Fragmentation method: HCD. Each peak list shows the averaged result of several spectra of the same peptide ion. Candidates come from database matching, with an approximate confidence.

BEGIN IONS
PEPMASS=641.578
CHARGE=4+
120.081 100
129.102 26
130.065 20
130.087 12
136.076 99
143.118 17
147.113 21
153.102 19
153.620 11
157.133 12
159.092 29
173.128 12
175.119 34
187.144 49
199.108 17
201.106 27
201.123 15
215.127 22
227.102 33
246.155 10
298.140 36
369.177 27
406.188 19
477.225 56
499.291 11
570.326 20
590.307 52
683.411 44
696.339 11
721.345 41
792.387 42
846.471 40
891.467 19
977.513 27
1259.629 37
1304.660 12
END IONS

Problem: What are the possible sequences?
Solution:
  KGDVVAIYMPMVPEAAVAMLAC(+57.02)AR, probability 0.99

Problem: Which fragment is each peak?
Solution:
136.08,imm(Y)
175.12,y1
199.11,internal-PE-CO
227.10,internal-PE
246.16,y2
298.14,internal-PEA
369.18,internal-PEAA
406.19,y3
477.23,y4
499.29,b5
570.33,b6
590.31,y5
683.41,b7
721.35,y6
792.39,y7
846.47,b8
891.47,y8
977.51,b9
1259.63,y12
1304.66,b12

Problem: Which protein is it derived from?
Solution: Acetyl-coenzyme A synthetase (acs, P27550), residues 131 to 154.